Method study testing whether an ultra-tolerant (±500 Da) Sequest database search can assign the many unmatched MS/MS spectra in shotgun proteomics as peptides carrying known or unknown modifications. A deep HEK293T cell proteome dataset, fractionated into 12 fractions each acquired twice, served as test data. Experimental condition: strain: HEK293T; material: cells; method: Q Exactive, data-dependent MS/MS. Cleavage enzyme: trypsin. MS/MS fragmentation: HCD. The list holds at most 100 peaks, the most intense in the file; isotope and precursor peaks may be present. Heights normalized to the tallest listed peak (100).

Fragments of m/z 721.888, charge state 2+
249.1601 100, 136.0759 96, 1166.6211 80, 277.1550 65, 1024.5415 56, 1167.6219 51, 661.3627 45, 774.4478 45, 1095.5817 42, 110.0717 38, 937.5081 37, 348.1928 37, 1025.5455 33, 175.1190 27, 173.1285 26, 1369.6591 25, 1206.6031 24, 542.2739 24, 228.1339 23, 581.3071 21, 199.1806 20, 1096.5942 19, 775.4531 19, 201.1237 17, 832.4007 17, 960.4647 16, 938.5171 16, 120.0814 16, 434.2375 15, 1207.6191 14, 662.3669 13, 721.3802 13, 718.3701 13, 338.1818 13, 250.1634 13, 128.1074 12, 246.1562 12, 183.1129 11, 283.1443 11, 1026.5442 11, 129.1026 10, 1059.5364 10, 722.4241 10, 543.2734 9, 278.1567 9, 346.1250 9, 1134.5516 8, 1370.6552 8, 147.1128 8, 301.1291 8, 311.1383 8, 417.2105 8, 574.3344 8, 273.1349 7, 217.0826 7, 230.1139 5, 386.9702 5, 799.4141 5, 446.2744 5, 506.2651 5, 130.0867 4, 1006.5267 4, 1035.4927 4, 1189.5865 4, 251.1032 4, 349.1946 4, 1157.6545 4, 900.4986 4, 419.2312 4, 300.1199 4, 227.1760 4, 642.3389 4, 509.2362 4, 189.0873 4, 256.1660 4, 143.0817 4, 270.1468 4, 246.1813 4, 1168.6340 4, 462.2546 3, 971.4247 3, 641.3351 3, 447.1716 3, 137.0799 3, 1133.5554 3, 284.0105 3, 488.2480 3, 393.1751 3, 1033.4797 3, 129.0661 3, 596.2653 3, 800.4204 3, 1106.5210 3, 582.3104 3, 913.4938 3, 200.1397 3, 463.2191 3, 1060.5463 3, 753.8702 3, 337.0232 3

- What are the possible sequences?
  YLAASYISQSLAR - 99%

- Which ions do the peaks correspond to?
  {"136.0759": "imm. Y", "137.0799": "imm. Y isotope", "143.0817": "int. AA", "173.1285": "int. IS-CO", "175.1190": "y1+", "183.1129": "int. IS-H2O", "201.1237": "int. IS", "230.1139": "int. AAS", "246.1562": "y2+", "249.1601": "a2+", "250.1634": "a2+ isotope", "251.1032": "int. SY", "256.1660": "int. LAA", "277.1550": "b2+", "278.1567": "b2+ isotope", "348.1928": "b3+", "349.1946": "b3+ isotope", "393.1751": "int. AASY", "419.2312": "b4+", "446.2744": "y4+", "488.2480": "b5-H2O+", "506.2651": "b5+", "574.3344": "y5+", "661.3627": "y6+", "662.3669": "y6+ isotope", "774.4478": "y7+", "775.4531": "y7+ isotope", "937.5081": "y8+", "938.5171": "y8+ isotope", "1006.5267": "y9-H2O+", "1024.5415": "y9+", "1025.5455": "y9+ isotope", "1026.5442": "y9+ 2nd isotope", "1095.5817": "y10+", "1096.5942": "y10+ isotope", "1166.6211": "y11+", "1167.6219": "y11+ isotope", "1168.6340": "y11+ 2nd isotope"}

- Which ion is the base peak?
  Ion: a2+. m/z: 249.1601. Corresponds to the first 2 residues (YL), charge 1+, minus CO.

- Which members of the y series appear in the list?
  y1, y2, y4, y5, y6, y7, y8, y9, y10 and y11.

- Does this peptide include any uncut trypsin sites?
  None were missed.